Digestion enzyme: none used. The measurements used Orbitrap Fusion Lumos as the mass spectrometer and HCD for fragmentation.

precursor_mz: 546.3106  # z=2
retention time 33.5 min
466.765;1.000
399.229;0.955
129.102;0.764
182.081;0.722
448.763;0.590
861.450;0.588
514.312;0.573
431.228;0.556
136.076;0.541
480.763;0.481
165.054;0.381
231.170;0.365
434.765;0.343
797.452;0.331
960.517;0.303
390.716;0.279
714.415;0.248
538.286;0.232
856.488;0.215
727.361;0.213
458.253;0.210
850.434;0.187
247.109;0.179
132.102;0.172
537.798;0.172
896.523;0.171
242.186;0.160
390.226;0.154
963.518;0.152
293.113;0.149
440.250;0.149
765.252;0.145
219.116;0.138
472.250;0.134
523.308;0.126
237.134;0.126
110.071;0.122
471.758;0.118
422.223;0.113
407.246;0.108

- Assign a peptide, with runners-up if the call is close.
  KLKNTEM(+15.99)VI
How sure: 99%

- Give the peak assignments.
  b7	861.450
prec-CH4SO 2+	514.312
b7 2+	431.228
b8 2+	480.763
y2	231.170
b7-CH4SO	797.452
b8	960.517
b6	714.415
y7	850.434
y1	132.102
prec-NH3 2+	537.798
b8-CH4SO	896.523
b2	242.186
y8	963.518
b8-NH3 2+	472.250
b8-H2O 2+	471.758
b7-H2O 2+	422.223

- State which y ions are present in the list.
  y1, y2, y7 and y8.

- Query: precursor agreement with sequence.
  The m/z should be 546.3101 in theory, so the error is +0.9 ppm.

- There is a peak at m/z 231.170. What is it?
  m/z 231.170 is assigned as y2, that is, the last 2 residues (VI), charge 1+.

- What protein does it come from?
  Anaphase-promoting complex subunit 5 (ANAPC5, Q9UJX4), residues 573 to 581.